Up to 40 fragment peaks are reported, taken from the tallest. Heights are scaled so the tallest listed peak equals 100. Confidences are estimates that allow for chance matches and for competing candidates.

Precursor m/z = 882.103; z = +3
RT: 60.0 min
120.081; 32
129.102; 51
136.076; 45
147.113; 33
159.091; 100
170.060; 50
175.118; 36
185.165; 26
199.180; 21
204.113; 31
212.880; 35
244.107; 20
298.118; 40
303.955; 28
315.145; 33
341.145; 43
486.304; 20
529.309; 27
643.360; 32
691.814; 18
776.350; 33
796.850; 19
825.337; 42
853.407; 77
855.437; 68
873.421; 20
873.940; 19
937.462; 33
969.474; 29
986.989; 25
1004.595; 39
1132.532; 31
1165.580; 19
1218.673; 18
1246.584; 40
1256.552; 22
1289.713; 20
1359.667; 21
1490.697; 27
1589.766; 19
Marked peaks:
175.118  y1
529.309  y4
643.360  y5
855.437  y7
969.474  y8
1132.532  y9
1246.584  y10
1359.667  y11
1490.697  y12
1589.766  y13
937.462  y16(2+)
986.989  y17(2+)
1165.580  y20(2+)
315.145  b2
298.118  b2-17
136.076  Imm-Y
159.091  Imm-W
Candidate sequences:
#1 WQDLEVGQVVMLNYNPDNPKER: 0.99
Mods: none; Chemical formula: C116H178N32O37S; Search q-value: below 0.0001; Protein: E3 ubiquitin-protein ligase UHRF1 (UHRF1, Q96T88); Neutral mass: 2643.287 Da; Residues the ladder does not order: W1-Q2, D3-E5, G7-V9, P16-D17, P19-E21

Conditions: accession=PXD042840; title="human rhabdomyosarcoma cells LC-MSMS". Sample: Homo sapiens. Experimental condition: strain: RD cell line; EV-A71 strain H; material: cells; medium: DMEM with 2% FBS; treatment: EV-A71 infection + Pien Tze Huang; dose: 20 µg/mL Pien Tze Huang; MOI 0.01; time: 24 h. Proteins were proteolysed with trypsin. Instrument: Q Exactive HF (fragmentation by HCD).